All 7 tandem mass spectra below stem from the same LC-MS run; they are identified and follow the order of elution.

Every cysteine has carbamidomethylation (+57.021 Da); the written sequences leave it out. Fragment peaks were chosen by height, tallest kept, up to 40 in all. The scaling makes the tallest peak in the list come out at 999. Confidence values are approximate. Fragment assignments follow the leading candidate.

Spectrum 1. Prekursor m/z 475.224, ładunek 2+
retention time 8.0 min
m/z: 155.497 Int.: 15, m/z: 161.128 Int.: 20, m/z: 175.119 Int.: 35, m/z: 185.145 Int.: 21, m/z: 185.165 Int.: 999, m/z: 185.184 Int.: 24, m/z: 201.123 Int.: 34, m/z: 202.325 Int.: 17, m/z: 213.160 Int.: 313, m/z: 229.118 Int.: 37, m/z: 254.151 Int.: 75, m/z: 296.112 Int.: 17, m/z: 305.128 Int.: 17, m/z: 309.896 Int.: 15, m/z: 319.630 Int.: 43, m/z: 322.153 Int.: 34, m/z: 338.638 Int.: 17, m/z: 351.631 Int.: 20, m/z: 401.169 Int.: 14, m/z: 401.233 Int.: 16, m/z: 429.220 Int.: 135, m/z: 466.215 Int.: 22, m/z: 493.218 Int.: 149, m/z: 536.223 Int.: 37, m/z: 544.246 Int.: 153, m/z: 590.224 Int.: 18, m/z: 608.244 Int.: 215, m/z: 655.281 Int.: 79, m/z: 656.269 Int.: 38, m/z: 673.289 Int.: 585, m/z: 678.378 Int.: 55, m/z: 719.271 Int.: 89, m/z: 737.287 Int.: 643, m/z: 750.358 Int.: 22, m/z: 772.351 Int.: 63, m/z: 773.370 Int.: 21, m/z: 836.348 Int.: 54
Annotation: y1 +R = 175.119, y2 +M(+15.99) = 322.153, y4 +GN = 493.218, y5 +N(+0.98) = 608.244, y6 +E = 737.287, y7 +V = 836.348, b2 +LV = 213.160, y2-NH3 = 305.128, y4-CH4SO = 429.220, y5-CH4SO = 544.246, y5-NH3^2 = 296.112, y6-CH4SO = 673.289, y6-H2O = 719.271, y7-CH4SO = 772.351, a2 = 185.165, p-H2O^2 = 466.215, internal VE-CO = 201.123, internal VE = 229.118, internal VEN(+0.98)G = 401.169
Possible sequences:
  LVEN(+0.98)GNM(+15.99)R - confident
Theoretical neutral mass: 948.4335 Da; Order not fixed by the main ion series: G5-N6

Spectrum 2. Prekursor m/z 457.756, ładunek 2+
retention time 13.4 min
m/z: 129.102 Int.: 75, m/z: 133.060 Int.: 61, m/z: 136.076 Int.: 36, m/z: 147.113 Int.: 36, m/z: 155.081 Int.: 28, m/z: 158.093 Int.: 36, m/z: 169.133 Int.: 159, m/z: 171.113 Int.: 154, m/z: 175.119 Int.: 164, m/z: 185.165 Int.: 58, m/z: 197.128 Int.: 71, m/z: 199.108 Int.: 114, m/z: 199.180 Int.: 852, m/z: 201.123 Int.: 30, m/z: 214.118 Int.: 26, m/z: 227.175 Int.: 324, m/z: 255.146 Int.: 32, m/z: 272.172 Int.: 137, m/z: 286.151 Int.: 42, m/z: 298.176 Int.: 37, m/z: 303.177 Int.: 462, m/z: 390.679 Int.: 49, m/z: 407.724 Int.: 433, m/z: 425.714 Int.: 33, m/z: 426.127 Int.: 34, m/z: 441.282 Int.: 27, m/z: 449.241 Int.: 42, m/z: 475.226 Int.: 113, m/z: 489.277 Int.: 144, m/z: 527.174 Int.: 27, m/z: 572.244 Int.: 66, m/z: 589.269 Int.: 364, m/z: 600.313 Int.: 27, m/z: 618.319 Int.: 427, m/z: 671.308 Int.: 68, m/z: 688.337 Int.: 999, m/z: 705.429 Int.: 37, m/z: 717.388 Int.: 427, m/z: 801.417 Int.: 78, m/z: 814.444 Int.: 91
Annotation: y1 +R = 175.119, y2 +Q = 303.177, y4 +GD = 475.226, y5 +N = 589.269, y6 +V = 688.337, y7 +I = 801.417, b2 +LI = 227.175, y1-NH3 = 158.093, y2-NH3 = 286.151, y5-NH3 = 572.244, y6-NH3 = 671.308, a2 = 199.180, p-NH3^2 = 449.241, internal VN = 214.118
Possible sequences:
  LIVNGDQR - confident
Theoretical neutral mass: 913.4981 Da; Order not fixed by the main ion series: G5-D6

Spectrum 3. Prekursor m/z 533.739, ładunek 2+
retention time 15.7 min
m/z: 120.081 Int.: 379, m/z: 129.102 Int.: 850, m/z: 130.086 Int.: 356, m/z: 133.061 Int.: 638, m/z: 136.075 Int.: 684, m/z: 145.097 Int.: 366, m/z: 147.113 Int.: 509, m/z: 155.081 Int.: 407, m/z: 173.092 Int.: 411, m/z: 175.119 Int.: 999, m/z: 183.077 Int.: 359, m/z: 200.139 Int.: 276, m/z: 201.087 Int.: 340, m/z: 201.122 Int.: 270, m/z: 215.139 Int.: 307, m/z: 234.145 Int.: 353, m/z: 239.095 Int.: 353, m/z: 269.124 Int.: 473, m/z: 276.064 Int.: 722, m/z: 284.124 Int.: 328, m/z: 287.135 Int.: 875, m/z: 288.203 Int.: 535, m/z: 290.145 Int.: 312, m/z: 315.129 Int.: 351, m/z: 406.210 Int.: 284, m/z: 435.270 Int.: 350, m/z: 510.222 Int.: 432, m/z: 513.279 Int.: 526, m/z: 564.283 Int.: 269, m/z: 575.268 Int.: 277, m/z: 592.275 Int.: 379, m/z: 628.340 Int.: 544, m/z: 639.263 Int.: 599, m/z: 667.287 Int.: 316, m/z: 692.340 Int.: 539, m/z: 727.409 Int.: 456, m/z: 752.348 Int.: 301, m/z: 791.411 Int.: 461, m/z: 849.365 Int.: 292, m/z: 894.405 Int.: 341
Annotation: y1 +K = 147.113, y2 +S = 234.145, y4 +M(+15.99)E = 510.222, y5 +E = 639.263, y6 +L = 752.348, b2 +(+27.99)-AT = 201.087, b3 +N = 315.129, y1-H2O = 129.102, y1-NH3 = 130.086, y5-CH4SO = 575.268, y7-NH3 = 849.365, b2-H2O = 183.077, a2 = 173.092, a3 = 287.135
Possible sequences:
  (+27.99)-ATNLEM(+15.99)ESK - fairly confident
  AT(+27.99)NLEM(+15.99)ESK - doubtful
Theoretical neutral mass: 1065.4648 Da; Source protein: ATP synthase subunit beta, chloroplastic (atpB, P19366); Order not fixed by the main ion series: A1-T2, M6-E7

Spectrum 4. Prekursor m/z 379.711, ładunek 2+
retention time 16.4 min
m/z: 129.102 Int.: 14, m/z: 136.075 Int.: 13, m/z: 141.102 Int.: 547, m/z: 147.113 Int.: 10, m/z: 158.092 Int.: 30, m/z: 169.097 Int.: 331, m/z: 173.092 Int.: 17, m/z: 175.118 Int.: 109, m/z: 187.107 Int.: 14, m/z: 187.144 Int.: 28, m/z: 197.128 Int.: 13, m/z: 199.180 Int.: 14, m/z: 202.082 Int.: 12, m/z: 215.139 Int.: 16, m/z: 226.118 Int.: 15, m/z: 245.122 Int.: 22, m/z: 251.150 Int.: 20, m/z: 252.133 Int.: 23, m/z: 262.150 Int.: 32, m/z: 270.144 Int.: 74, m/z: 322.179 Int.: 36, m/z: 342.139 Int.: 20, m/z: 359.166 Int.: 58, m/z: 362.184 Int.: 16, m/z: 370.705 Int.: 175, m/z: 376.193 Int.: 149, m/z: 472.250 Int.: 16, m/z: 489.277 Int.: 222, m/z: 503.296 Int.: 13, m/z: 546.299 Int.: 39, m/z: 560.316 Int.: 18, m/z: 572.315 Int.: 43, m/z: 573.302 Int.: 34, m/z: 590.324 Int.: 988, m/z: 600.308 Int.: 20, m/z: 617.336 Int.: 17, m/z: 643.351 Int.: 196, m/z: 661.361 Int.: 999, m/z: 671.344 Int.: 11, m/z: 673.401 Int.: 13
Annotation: y1 +R = 175.118, y2 +S = 262.150, y3 +N = 376.193, y4 +L = 489.277, y5 +T = 590.324, y6 +A = 661.361, b2 +PA = 169.097, b3 +T = 270.144, y1-NH3 = 158.092, y2-NH3 = 245.122, y3-NH3 = 359.166, y4-NH3 = 472.250, y5-H2O = 572.315, y5-NH3 = 573.302, y6-H2O = 643.351, y6-H2O^2 = 322.179, b3-H2O = 252.133, a2 = 141.102, p-H2O^2 = 370.705, internal AT = 173.092, internal TL-CO = 187.144, internal TL-H2O = 197.128, internal NS = 202.082, internal TL = 215.139
Possible sequences:
  PATLNSR - confident
Theoretical neutral mass: 757.4083 Da; Source protein: Trypsin (P00761); Order not fixed by the main ion series: none

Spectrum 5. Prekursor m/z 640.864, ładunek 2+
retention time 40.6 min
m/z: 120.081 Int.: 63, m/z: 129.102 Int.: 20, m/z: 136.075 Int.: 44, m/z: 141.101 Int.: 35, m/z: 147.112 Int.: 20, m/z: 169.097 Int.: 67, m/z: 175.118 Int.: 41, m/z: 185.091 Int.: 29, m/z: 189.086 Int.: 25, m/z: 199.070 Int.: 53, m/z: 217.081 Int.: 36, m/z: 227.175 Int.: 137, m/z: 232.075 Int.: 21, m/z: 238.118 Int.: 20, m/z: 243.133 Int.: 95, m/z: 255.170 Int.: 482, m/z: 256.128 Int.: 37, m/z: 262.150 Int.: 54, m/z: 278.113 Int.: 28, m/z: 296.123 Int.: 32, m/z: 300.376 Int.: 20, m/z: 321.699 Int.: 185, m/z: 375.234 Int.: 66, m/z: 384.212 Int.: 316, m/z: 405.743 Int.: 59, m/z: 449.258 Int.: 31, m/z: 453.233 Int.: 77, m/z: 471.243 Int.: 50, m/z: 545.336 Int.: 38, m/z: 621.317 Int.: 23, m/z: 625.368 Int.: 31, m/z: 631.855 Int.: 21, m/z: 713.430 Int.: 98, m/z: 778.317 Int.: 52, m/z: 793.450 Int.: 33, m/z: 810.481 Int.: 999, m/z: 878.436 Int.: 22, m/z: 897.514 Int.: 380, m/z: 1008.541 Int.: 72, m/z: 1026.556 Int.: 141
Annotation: y1 +R = 175.118, y2 +S = 262.150, y3 +I = 375.234, y5 +GI = 545.336, y6^2 +P = 321.699, y7 +A = 713.430, y8 +P = 810.481, y8^2 = 405.743, y9 +S = 897.514, y9^2 = 449.258, y10 +E = 1026.556, b2 +(+27.99)-LI = 255.170, b3 +E = 384.212, b4 +S = 471.243, y6-NH3 = 625.368, y8-NH3 = 793.450, y10-H2O = 1008.541, b4-H2O = 453.233, b6-H2O = 621.317, a2 = 227.175, p-H2O^2 = 631.855, internal PA-CO = 141.101, internal PA = 169.097, internal SP = 185.091, internal ES-CO = 189.086, internal ES-H2O = 199.070, internal ES = 217.081, internal SPA-H2O = 238.118, internal IE = 243.133, internal SPA = 256.128
Possible sequences:
  (+27.99)-LIESPAPGIISR - fairly confident
Theoretical neutral mass: 1279.7136 Da; Source protein: ATP synthase subunit alpha, chloroplastic (atpA, P56757); Order not fixed by the main ion series: L1-I2, G8-I9

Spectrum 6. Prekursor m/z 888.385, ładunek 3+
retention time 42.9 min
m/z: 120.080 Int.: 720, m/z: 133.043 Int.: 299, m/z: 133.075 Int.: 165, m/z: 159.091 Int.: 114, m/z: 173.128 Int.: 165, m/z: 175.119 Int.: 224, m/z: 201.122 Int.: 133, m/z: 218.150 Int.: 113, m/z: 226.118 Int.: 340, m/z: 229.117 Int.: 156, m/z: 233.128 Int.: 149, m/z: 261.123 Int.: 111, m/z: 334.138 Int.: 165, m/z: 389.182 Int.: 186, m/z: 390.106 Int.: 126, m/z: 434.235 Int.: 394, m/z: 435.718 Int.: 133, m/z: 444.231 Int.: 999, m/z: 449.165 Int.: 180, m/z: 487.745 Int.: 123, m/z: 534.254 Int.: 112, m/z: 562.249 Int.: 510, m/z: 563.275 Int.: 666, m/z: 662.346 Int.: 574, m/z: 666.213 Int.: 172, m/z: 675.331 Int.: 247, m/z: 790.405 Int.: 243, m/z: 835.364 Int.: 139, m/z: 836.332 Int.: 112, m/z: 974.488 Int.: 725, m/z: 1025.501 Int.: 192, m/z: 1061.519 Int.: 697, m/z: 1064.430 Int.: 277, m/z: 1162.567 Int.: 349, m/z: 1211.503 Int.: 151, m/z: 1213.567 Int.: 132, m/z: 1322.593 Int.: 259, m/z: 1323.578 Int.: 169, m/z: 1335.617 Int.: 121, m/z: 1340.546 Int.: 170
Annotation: y1 +R = 175.119, y4 +STA = 434.235, y5 +E = 563.275, y6 +V = 662.346, y7 +Q = 790.405, y8^2 +P = 444.231, y9 +S = 974.488, y9^2 = 487.745, y10 +S = 1061.519, y11 +T = 1162.567, y12 +C = 1322.593, b2 +ID = 229.117, b5 +FGE = 562.249, b6 +L = 675.331, b7 +C = 835.364, b9 +ND = 1064.430, b10 +F = 1211.503, b11 +E = 1340.546, y8-NH3^2 = 435.718, a2 = 201.122, a5 = 534.254, internal PQ = 226.118, internal FGE = 334.138, internal CND = 390.106, internal DFGE = 449.165, imm(F) = 120.080, imm(C(cam)) = 133.043
Possible sequences:
  IDFGELCNDFECTSSPQVESTAR via the M+1 peak - confident
Theoretical neutral mass: 2661.1323 Da; Order not fixed by the main ion series: I1-D2, F3-E5, N8-D9, S20-A22

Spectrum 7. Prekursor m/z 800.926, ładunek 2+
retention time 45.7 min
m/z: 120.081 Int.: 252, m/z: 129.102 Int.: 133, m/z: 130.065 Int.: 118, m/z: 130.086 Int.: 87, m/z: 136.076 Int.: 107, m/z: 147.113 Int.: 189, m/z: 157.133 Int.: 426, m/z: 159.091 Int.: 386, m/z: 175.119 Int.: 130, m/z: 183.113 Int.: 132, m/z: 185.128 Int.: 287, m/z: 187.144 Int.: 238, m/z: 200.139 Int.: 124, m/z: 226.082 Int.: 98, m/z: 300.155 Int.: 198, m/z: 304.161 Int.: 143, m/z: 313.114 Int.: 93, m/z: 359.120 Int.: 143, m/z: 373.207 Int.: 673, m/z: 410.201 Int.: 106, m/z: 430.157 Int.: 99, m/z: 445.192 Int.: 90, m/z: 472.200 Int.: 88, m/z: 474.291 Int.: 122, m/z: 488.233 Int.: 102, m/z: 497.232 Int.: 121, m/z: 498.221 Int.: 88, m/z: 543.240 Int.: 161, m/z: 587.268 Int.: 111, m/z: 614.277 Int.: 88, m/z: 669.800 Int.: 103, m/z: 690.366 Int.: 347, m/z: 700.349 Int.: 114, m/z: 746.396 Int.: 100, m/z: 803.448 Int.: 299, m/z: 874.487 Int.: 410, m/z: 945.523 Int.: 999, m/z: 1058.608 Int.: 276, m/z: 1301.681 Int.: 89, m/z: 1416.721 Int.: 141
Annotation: y1 +K = 147.113, y4 +DIV = 474.291, y6 +SE = 690.366, y7 +L = 803.448, y8 +A = 874.487, y9 +A = 945.523, y10 +I = 1058.608, y13 +DS(+27.99)Q = 1416.721, b2 +AL = 185.128, b3 +D = 300.155, b5 +S(+27.99)Q = 543.240, y1-H2O = 129.102, y1-NH3 = 130.086, y13-NH3^2 = 700.349, a2 = 157.133, internal DS(+27.99)Q = 359.120, internal LSED = 445.192, internal LDS(+27.99)Q = 472.200
Possible sequences:
  ALDS(+27.99)QIAALSEDIVK - fairly confident
Theoretical neutral mass: 1599.8356 Da; Order not fixed by the main ion series: A1-L2, S4-Q5, S10-E11, D12-V14

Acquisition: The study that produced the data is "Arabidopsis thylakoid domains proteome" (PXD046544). Species sampled: Arabidopsis thaliana. Recorded for this sample: strain: Col-0; genotype: wild type; material: thylakoid stroma lamellae fraction. Enzymatic digestion was performed using trypsin. Setup: Q Exactive, HCD.